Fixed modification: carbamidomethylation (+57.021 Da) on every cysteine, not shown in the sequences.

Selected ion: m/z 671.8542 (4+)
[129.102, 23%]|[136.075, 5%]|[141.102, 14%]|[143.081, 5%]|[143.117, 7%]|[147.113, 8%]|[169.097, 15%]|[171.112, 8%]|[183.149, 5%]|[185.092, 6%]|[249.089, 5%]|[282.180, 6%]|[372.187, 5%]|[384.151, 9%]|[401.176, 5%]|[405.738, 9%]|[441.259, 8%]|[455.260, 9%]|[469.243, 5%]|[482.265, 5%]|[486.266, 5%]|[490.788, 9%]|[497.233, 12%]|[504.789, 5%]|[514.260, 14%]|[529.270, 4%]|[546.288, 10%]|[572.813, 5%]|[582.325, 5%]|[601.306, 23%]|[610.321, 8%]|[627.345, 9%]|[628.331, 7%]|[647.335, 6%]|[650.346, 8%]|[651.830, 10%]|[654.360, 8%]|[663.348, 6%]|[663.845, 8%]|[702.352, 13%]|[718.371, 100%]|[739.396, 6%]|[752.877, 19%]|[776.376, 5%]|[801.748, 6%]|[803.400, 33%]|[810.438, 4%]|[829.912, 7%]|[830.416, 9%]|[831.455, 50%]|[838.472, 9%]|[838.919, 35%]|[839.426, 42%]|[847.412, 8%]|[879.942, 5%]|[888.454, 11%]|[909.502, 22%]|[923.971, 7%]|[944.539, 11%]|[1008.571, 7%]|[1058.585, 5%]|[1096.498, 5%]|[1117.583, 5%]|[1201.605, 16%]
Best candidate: APIAEKEVAVATTTTPEKAETPNSTK
Assignment confidence: 99%
Also possible: n/a
Elemental formula: C115H194N30O43
Matched intensity: 52%
Bonds covered: 17 of 25
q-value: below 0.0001
Source protein: Transcription termination factor Rho (rho, A0AAQ0RRM6)
Position in protein: 122-147
Taxon: Bacteroides intestinalis
Stretches of unproven order: A1-P2, A4-E5, K6-E7, P16-K18, P22-T25
Assignments: y1-H2O (129.102); a2 (141.102); int. VA-CO (143.117); y1 (147.113); b2 (169.097); int. VA (171.112); b3 (282.180); b5 (482.265); b10 2+ (504.789); y5 (546.288); y11 2+ (601.306); y6 (647.335); y12 2+ (651.830); y13 2+ (702.352); b7 (739.396); y14 2+ (752.877); y7 (776.376); y23 3+ (801.748); y15 2+ (803.400); y16-H2O 2+ (829.912); y16-H2O 2+ isotope (830.416); b8 (838.472); y16 2+ (838.919); y16 2+ isotope (839.426); y8 (847.412); y17-NH3 2+ (879.942); y17 2+ (888.454); b9 (909.502); y18 2+ (923.971); b10 (1008.571); y11 (1201.605)
Likely interfering peptide: AASGNIIPSSTGAAK, charge 2, m/z 672.85; its peaks: b2 (143.081); b5 (401.176); b6 (514.260); b7 (627.345); y8 (718.371); y9 (831.455); y10 (944.539); y11 (1058.585)

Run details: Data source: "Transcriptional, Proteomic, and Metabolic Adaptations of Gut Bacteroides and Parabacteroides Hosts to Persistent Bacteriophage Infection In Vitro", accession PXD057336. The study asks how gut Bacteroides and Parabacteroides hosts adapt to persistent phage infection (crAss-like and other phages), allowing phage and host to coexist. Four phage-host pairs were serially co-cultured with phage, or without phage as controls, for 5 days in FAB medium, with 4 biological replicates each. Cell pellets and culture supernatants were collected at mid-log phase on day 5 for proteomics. The sample was digested using trypsin. Instrument: Orbitrap Exploris 480 (fragmentation by HCD).